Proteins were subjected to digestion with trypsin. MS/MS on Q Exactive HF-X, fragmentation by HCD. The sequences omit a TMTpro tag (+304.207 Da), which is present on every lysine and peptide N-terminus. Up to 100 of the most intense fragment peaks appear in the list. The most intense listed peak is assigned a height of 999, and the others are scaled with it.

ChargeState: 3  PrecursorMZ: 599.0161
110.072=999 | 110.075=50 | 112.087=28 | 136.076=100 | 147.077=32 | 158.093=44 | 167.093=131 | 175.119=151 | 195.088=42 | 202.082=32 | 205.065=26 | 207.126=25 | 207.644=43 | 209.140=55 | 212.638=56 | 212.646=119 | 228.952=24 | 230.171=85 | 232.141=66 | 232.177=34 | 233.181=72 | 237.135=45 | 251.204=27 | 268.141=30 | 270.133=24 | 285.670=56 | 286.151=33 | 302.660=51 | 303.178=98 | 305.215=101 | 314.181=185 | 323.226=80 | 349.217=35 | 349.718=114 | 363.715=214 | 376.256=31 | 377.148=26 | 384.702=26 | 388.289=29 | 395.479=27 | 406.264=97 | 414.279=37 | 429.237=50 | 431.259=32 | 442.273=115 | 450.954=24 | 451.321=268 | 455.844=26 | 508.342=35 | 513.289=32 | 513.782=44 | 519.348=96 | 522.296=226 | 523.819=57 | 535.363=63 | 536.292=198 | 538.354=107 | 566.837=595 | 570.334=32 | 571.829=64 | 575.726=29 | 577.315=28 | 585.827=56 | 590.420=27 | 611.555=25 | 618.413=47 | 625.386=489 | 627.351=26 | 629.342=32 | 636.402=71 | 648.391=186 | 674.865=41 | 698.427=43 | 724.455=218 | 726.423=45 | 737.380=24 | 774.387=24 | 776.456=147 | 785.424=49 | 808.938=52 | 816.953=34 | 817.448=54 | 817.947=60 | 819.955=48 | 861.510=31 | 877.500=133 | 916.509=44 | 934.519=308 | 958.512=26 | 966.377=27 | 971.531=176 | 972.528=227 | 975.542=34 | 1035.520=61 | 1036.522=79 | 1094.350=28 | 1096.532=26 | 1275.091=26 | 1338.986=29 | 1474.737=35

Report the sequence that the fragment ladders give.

The precursor's neutral mass is 1794.026 Da, given m/z 599.0161 and charge 3+.

From a start of water plus a proton (19.018), the y ions read from the C-terminal end:
y1 451.321: +432.303 = K(+304.21)
y2 538.354: +87.033 = S
y3 625.386: +87.032 = S
y4 724.455: +99.069 = V
y5 861.510: +137.055 = H
Remainder from the last y ion to MH+: 933.52 = a stretch of undetermined residues

b ladder, read from the N-terminal end, beginning with a proton (1.007):
b1 406.264: +405.257 = T with the terminal +304.21
b2 519.348: +113.084 = L/I
b3 648.391: +129.043 = E
b4 776.456: +128.065 = Q
b5 877.500: +101.044 = T
b6 934.519: +57.019 = G

Sequence matched: TLEQTGHVSSK (theoretical mass 1794.013 Da). Telling L from I takes more than these masses.

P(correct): 0.99
Annotated peaks: 110.072 (Imm-H); 625.386 (y3); 934.519 (b6); 451.321 (y1); 724.455 (y4); 536.292 (b7++); 648.391 (b3); 776.456 (b4); 877.500 (b5); 538.354 (y2); 305.215 (whole tag); 406.264 (b1); 519.348 (b2); 585.827 (b8++); 916.509 (b6-H2O); 629.342 (b9++); 431.259 (y5++); 861.510 (y5); 577.315 (b8-NH3++)